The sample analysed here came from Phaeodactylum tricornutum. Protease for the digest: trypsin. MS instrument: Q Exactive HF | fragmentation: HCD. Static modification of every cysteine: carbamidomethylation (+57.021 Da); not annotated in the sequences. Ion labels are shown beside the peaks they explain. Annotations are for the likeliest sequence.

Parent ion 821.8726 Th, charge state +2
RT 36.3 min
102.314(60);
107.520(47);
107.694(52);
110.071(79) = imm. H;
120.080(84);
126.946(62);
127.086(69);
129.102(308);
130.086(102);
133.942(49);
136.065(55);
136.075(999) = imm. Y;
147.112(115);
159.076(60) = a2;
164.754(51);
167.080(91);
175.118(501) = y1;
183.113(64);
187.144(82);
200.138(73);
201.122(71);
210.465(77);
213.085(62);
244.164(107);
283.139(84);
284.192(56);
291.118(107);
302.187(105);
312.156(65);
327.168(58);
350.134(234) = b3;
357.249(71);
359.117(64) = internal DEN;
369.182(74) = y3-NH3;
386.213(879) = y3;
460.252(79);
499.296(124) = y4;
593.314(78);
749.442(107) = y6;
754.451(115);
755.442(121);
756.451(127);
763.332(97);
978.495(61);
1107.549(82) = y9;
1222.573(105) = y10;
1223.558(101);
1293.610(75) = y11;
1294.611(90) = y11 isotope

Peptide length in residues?
It has 14 residues.

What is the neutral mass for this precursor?
That works out to 1641.731 Da: (m/z − 1.00728) × 2.

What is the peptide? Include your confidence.
ADYADENDLHIPNR
Confidence in the match: confident
Other candidates: none found

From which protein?
NADP-dependent oxidoreductase domain-containing protein (PTTT1_LOCUS48440, A0A8J9SI67), residues 150 to 163.